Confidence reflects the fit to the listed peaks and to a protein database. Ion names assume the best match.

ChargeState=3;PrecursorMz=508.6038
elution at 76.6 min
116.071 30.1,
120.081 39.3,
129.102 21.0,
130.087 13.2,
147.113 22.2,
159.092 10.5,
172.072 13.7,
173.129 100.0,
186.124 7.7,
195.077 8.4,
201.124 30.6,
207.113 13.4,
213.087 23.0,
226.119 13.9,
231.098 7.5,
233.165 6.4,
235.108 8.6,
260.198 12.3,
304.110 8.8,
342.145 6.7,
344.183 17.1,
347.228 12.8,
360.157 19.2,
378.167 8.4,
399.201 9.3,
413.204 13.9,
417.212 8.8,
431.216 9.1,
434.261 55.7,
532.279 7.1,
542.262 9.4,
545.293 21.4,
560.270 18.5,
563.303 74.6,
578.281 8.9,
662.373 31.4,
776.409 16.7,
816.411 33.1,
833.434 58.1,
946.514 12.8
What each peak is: immonium F = 120.081; y1-H2O = 129.102; y1-NH3 = 130.087; y1 = 147.113; int. GN = 172.072; a2 = 173.129; b2 = 201.124; int. SF-CO = 207.113; int. E(+14.02)S-H2O = 213.087; int. E(+14.02)S = 231.098; int. SF = 235.108; y2 = 260.198; b3 = 344.183; y3 = 347.228; int. E(+14.02)SF-H2O = 360.157; int. E(+14.02)SF = 378.167; b4-H2O = 413.204; b4 = 431.216; y4 = 434.261; y5-H2O = 545.293; b5-H2O = 560.270; y5 = 563.303; b5 = 578.281; y6 = 662.373; y7 = 776.409; y8-NH3 = 816.411; y8 = 833.434; y9 = 946.514
Proposed peptides:
1. SLE(+14.02)SFLGNVESSLK	90%
Modified residues: methylation on E3; Elemental formula: C67H110N16O24; Error: +1.1 ppm; Bond coverage: 12 of 13; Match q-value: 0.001; Precursor neutral mass: 1522.790 Da; Order not fixed by the main ion series: S1-L2

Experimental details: Organism of origin: Maribacter sp. MAR_2009_72. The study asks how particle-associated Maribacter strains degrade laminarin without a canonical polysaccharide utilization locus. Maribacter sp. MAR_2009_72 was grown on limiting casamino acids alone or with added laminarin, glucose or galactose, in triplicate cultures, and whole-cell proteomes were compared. Recorded for this sample: strain: MAR_2009_72 (DSM 29384); material: cells; medium: HaHa_100V with 0.3 g/L casamino acids; treatment: galactose; dose: 2 g/L; time: harvest at OD600 0.25. Protein cleavage by trypsin. The fragmentation method was HCD, and the measurements were made on Q Exactive HF.